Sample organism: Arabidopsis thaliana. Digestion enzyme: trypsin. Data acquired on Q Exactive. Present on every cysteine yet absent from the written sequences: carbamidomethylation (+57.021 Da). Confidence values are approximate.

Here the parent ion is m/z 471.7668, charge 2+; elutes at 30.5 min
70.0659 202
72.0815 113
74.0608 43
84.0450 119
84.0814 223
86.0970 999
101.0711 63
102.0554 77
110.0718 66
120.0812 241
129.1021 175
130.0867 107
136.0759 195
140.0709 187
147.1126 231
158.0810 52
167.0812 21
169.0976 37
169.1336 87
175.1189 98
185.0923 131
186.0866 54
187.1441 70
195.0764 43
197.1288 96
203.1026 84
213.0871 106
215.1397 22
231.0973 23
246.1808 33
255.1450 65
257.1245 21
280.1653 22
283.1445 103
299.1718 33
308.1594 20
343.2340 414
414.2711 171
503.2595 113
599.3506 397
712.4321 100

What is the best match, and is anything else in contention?
ETLGQAPVK, almost certain

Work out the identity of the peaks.
mz,ion
86.0970,imm. L/I
343.2340,y3
599.3506,y6
147.1126,y1
84.0814,imm. K-NH3
70.0659,imm. P
129.1021,y1-H2O
414.2711,y4
84.0450,imm. E-H2O
72.0815,imm. V
130.0867,y1-NH3
213.0871,b2-H2O
712.4321,y7
197.1288,internal-PV
169.1336,internal-PV-CO
203.1026,a2
102.0554,a1
187.1441,internal-TL-CO
101.0711,imm. Q
186.0866,internal-GQ
74.0608,imm. T
169.0976,internal-AP
299.1718,internal-LGQ
246.1808,y2
231.0973,b2
215.1397,internal-TL
257.1245,internal-GQA

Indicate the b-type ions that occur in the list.
b2.

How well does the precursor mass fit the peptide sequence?
From the calculated m/z, 471.7664, an error of +0.9 ppm follows.

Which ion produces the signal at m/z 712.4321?
The ion at m/z 712.4321 is y7, corresponding to the last 7 residues (LGQAPVK), charge 1+.

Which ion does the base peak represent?
At m/z 86.0970: imm. L/I, corresponding to the immonium ion of leucine or isoleucine.